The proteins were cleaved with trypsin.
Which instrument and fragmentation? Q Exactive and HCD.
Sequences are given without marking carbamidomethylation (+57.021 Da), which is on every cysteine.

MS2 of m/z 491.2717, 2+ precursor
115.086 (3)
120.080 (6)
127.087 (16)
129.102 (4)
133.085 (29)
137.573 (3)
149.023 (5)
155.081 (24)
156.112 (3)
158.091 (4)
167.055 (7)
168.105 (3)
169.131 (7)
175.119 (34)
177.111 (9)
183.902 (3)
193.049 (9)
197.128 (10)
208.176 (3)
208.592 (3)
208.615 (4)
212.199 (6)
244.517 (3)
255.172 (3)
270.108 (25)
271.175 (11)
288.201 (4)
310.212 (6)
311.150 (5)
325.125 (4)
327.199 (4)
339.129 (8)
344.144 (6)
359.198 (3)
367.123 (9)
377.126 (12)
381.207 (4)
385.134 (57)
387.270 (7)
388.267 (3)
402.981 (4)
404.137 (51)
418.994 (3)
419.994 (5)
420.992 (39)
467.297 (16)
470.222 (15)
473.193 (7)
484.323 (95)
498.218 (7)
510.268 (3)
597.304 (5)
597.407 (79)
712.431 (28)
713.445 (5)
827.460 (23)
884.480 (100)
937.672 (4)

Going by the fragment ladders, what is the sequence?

The uncharged mass of the precursor at m/z 491.2717 (2+) is 980.529 Da.

Starting from water plus a proton (19.018), the y series reads from the C-terminus:
y1 175.119: +156.101 = R
y2 288.201: +113.082 = L/I
y3 387.270: +99.069 = V
y4 484.323: +97.053 = P
y5 597.407: +113.084 = L/I
y6 712.431: +115.024 = D
y7 827.460: +115.029 = D
y8 884.480: +57.020 = G
From the final y ion to the whole peptide (MH+): 97.06 = P

The b series goes from the N-terminus, and its starting value is a proton (1.007):
b2 155.081: +154.074 = a gap that could be G + P
b3 270.108: +115.027 = D
b4 385.134: +115.026 = D
b5 498.218: +113.084 = L/I

The match is PGDDLPVIR (calculated mass 980.529 Da). The mass differences alone cannot distinguish L from I.

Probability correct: 99%
Fragment ions: a2 127.087; b2 155.081; y1-NH3 158.091; internal PV-CO 169.131; y1 175.119; internal PV 197.128; b3 270.108; y2-NH3 271.175; y2 288.201; internal LPV 310.212; internal DDL 344.144; b4-H2O 367.123; b4 385.134; y3 387.270; y4-NH3 467.297; a5 470.222; y4 484.323; b5 498.218; y5 597.407; y6 712.431; y7 827.460; y8 884.480